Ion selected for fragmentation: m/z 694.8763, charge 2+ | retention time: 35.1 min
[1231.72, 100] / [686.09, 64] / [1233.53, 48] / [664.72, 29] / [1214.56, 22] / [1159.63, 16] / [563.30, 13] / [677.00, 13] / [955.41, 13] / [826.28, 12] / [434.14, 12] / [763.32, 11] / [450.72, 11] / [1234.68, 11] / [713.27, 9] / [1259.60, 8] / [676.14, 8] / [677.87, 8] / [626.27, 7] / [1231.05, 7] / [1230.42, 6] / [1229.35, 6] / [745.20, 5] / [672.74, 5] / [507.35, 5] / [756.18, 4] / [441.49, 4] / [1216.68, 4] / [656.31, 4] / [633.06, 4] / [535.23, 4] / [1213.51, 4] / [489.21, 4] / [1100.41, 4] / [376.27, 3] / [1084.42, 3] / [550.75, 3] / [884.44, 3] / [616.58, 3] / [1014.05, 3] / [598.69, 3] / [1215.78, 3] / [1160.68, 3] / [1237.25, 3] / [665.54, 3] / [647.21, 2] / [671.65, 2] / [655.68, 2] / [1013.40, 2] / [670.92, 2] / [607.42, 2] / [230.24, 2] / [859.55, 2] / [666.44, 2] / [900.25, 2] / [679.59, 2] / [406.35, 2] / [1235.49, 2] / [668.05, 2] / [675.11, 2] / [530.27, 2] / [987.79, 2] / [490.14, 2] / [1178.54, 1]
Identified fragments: 489.21 = y4, 626.27 = y5 +H, 713.27 = y6 +S, 826.28 = y7 +L, 955.41 = y8 +E, 434.14 = b1 +[TMTpro]-E, 563.30 = b2 +E, 676.14 = b3 +L, 763.32 = b4 +S, 450.72 = b5^2 +H, 1013.40 = b6 +L, 1100.41 = b7 +S, 550.75 = b7^2, 1214.56 = b8 +N, 535.23 = a2, 686.09 = parent-18^2, 490.14 = y4 isotope
Sequences that fit:
1. [TMTpro]-EELSHLSNR | almost certain
Molecular formula: C52[13C]7H98N16[15N]2O20; Theoretical neutral mass: 1387.7380 Da; Mass error: +0.0 ppm; Explained intensity: 36%; Bond coverage: 8 of 8; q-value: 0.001; Species: Homo sapiens

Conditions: Sample source (organism): Homo sapiens. The digestion used trypsin. The fragmentation method was CID, and the measurements were made on Orbitrap Fusion Lumos. Fragment m/z values are accurate only to about 0.5.